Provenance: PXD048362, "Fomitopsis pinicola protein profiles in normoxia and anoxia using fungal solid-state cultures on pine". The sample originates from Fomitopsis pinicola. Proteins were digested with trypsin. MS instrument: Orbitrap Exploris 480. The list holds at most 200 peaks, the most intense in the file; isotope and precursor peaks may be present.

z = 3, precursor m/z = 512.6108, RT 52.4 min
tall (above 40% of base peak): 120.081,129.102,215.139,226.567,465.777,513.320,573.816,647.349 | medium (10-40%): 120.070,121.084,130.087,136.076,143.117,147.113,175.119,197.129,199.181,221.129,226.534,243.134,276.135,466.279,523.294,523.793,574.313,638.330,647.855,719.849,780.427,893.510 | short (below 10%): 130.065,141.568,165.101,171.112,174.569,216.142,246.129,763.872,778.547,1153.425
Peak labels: 175.119 -> y1, 465.777 -> y9^2, 523.294 -> y10^2, 573.816 -> y11^2, 647.349 -> y12^2, 243.134 -> b2, 215.139 -> a2, 120.081 -> immonium F, 121.084 -> immonium F 13C, 216.142 -> a2 13C, 466.279 -> y9^2 13C, 523.793 -> y10^2 13C, 574.313 -> y11^2 13C, 647.855 -> y12^2 13C
Likeliest peptide: ELFTDSGAGTLIRR (confidence 90%)
Modifications: none
Precursor error: +0.1 ppm
Matched intensity: 46%
Backbone bonds with an ion: 5 of 13
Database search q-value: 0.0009